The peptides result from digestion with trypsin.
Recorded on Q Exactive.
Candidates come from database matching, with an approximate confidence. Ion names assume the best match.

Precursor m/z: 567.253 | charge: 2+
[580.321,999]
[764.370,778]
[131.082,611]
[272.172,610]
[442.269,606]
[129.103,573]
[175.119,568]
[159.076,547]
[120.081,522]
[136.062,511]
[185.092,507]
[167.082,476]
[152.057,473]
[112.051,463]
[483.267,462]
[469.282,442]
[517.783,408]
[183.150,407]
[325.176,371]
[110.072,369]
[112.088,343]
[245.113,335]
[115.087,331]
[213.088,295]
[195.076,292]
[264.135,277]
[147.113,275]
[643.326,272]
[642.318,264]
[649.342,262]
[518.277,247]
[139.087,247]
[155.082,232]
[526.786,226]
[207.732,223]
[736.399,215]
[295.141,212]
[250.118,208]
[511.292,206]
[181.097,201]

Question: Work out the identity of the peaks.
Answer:
mz,ion
175.119,y1 +R
272.172,y2 +P
483.267,y4 +PN
580.321,y5 +P
159.076,b2 +SA
649.342,y6-H3PO4
325.176,y6-H3PO4(2+)
131.082,a2
112.088,imm. R-NH3

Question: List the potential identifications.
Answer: SALDS(ph)PPNPR (confidence 99%)